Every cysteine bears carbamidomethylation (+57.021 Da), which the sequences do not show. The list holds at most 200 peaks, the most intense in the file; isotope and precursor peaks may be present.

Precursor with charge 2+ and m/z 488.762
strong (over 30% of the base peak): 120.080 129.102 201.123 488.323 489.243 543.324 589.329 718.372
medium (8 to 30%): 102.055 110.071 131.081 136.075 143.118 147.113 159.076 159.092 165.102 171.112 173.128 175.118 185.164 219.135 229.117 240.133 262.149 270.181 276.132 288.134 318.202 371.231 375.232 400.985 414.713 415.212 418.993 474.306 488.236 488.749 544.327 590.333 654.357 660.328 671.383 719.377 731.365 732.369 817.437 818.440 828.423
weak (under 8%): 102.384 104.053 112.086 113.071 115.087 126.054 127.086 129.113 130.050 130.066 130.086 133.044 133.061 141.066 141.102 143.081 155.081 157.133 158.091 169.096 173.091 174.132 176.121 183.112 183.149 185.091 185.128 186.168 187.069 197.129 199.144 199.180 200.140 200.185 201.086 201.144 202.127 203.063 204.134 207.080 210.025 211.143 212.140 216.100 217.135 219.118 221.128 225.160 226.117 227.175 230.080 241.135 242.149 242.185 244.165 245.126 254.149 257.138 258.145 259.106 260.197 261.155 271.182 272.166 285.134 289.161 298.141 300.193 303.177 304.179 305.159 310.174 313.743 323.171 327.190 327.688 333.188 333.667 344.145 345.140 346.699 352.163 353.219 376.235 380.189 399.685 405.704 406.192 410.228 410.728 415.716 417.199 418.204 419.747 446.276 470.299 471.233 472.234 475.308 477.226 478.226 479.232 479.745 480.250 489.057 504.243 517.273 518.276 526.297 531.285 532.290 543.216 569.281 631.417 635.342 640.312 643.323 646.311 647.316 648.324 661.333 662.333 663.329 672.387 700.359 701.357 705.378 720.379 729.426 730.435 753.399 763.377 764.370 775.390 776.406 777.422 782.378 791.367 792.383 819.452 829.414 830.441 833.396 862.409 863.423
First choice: GTFQPLSAR
P(correct): 0.99
PTMs: none; Molecular formula: C43H69N13O13; Calculated monoisotopic mass: 975.5138 Da; Intensity explained: 24%; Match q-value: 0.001; Order not shown by the fragments: G1-T2
Explained peaks: immonium R-NH3 = 112.086, immonium F = 120.080, immonium R = 129.113, a2 = 131.081, b2-H2O = 141.066, y1-NH3 = 158.091, b2 = 159.076, y1 = 175.118, y1 iso1 = 176.121, y5²⁺ = 272.166, b3-H2O = 288.134, y6-H2O²⁺ = 327.190, y6-H2O²⁺ iso1 = 327.688, y3 = 333.188, y4 = 446.276, y5-NH3 = 526.297, y5 = 543.324, y5 iso1 = 544.327, y6-NH3 = 654.357, y6 = 671.383, y6 iso1 = 672.387, b7 = 731.365, b7 iso1 = 732.369
Apparently also in the isolation window: TVDADVLSR (2+, m/z 488.26): b2 = 201.123, y2 = 262.149, y3 = 375.232, y4 = 474.306, y5 = 589.329, y7 = 775.390

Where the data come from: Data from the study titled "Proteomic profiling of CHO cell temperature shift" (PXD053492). Source species: Cricetulus griseus. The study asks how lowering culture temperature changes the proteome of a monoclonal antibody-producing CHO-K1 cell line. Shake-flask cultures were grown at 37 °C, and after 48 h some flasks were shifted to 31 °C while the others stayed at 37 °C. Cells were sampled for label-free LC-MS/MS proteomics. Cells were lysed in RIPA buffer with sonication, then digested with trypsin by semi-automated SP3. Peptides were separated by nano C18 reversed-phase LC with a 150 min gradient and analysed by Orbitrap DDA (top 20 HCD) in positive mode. Recorded for this sample: strain: CHO-K1 (monoclonal antibody producing); material: cells; medium: SFM-II; treatment: temperature shift to 31 °C. Proteins were proteolysed with trypsin. MS instrument: Orbitrap Eclipse | fragmentation: HCD.